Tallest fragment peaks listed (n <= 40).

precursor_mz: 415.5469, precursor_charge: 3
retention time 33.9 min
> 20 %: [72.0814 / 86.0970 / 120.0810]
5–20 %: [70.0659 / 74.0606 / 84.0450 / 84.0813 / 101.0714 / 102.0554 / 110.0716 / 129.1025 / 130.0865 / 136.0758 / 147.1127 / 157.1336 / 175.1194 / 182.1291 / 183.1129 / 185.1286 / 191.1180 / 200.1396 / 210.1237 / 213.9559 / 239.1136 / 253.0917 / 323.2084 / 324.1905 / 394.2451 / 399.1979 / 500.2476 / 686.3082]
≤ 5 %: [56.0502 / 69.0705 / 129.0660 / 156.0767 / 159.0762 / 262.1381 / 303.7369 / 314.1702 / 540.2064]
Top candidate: QVIAFGETHDK [near certain, 99%]
Modifications: none | Calculated monoisotopic mass: 1243.6197 Da | Mass error: -0.7 ppm | Matched intensity: 80% | Cleavages seen: 5 of 10 | Species: Fructobacillus tropaeoli | Residues whose order the peaks leave open: Q1-F5, G6-E7
Explained peaks: 72.0814 (imm V) | 74.0606 (y1(2+)) | 84.0450 (imm E-H2O) | 84.0813 (imm K-NH3) | 86.0970 (imm L/I) | 101.0714 (a1) | 102.0554 (imm E) | 110.0716 (imm H) | 120.0810 (imm F) | 129.1025 (y1-H2O) | 130.0865 (y1-NH3) | 147.1127 (y1) | 157.1336 (IA-CO internal) | 185.1286 (IA internal) | 200.1396 (a2) | 210.1237 (b2-H2O) | 239.1136 (TH internal) | 253.0917 (HD internal) | 262.1381 (y2) | 323.2084 (b3-H2O) | 324.1905 (b3-NH3) | 394.2451 (b4-H2O) | 399.1979 (y3) | 500.2476 (y4) | 686.3082 (y6)

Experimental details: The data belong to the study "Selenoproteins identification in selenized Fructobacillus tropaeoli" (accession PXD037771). Species: Fructobacillus tropaeoli. The peptides come from proteins digested with trypsin. Instrument: Q Exactive HF, HCD.